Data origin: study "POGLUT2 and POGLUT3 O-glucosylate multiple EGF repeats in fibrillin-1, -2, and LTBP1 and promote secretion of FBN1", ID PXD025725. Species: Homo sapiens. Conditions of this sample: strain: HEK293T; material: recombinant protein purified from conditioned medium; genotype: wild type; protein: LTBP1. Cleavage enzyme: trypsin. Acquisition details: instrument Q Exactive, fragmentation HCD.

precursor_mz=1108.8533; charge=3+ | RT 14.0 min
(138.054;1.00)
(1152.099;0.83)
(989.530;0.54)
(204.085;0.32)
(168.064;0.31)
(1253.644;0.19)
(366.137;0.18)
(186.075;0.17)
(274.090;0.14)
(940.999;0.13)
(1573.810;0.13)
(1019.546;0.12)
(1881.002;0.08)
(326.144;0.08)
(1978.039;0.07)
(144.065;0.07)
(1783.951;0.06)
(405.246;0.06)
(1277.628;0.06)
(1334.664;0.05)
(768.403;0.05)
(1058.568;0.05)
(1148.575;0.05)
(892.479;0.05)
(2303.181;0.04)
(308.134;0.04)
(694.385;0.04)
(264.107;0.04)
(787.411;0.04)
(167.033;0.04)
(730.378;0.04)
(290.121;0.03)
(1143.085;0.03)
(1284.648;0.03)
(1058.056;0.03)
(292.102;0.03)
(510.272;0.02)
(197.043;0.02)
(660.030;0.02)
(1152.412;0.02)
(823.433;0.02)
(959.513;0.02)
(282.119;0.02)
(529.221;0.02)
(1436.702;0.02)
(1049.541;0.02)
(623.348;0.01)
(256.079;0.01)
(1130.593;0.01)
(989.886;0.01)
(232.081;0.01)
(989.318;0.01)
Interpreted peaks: [(623.35, "y5"), (694.39, "y6"), (823.43, "y7"), (1019.55, "y9"), (1277.63, "y11"), (1573.81, "y14"), (787.41, "y14++"), (1783.95, "y16"), (892.48, "y16++"), (1881.00, "y17"), (941.00, "y17++"), (1978.04, "y18"), (989.53, "y18++"), (1058.06, "y19++"), (326.14, "b3"), (730.38, "b7"), (1284.65, "b12"), (1049.54, "y19-NH3++"), (308.13, "b3-H2O"), (138.05, "HexNAc fragment oxonium"), (144.07, "HexNAc fragment oxonium"), (168.06, "HexNAc-2H2O oxonium"), (186.08, "HexNAc-H2O oxonium"), (204.09, "HexNAc oxonium"), (274.09, "NeuAc-H2O oxonium"), (292.10, "NeuAc oxonium"), (366.14, "HexHexNAc oxonium"), (768.40, "Y0+++"), (1152.10, "Y0++"), (1253.64, "Y1++"), (2303.18, "Y0"), (405.25, "int PPPL")]
ID: STHPPPLPAKEEPVEALTFSR and O-linked sugar of composition HexNAc2Hex2NeuAc1 (+1021.360 Da), position not fixed by the fragments, probability 0.90